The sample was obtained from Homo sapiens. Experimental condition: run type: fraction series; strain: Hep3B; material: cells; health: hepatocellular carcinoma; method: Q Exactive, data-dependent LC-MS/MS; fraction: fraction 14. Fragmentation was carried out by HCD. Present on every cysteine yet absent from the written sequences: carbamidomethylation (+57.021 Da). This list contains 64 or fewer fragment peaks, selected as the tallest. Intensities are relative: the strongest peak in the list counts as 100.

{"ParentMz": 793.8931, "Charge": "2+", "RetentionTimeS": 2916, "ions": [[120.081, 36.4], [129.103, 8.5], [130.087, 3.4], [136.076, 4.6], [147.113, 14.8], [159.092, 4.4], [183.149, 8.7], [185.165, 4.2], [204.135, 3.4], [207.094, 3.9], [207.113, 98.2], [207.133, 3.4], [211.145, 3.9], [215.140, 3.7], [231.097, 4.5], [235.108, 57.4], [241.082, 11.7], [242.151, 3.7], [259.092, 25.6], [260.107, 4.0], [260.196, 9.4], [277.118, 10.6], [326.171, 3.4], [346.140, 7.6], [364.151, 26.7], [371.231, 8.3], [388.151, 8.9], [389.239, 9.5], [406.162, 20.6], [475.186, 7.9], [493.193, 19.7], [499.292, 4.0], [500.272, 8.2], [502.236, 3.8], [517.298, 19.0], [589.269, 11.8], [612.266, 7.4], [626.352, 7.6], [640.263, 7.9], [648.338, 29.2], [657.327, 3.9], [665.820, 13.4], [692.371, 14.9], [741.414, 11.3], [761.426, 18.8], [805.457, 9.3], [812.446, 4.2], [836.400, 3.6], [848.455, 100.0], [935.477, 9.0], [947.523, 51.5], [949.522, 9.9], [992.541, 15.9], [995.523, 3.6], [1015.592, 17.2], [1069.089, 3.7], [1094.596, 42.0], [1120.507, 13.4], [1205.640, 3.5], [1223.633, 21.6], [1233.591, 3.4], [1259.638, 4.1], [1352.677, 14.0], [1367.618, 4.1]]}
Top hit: SFEEFVSLMQELK, high
Share of listed intensity explained: 77%; Cleavages seen: 11 of 12; Protein's organism: Homo sapiens; Order not shown by the fragments: S1-F2
Identified fragments:
- y(1)+, 147.113
- y(2)+, 260.196
- y(3)+, 389.239
- y(4)+, 517.298
- y(5)+, 648.338
- y(6)+, 761.426
- y(7)+, 848.455
- y(8)+, 947.523
- y(9)+, 1094.596
- y(10)+, 1223.633
- y(11)+, 1352.677
- b(2)+, 235.108
- b(3)+, 364.151
- b(4)+, 493.193
- b(5)+, 640.263
- y(1)-H2O+, 129.103
- y(1)-NH3+, 130.087
- y(3)-H2O+, 371.231
- y(4)-H2O+, 499.292
- y(4)-NH3+, 500.272
- b(3)-H2O+, 346.140
- b(4)-H2O+, 475.186
- a(2)+, 207.113
- a(5)+, 612.266
- EE-CO internal, 231.097
- EE-H2O internal, 241.082
- EE internal, 259.092
- MQ internal, 260.107
- FE internal, 277.118
- FEE-H2O internal, 388.151
- FEE internal, 406.162
- LMQE internal, 502.236
- imm. F, 120.081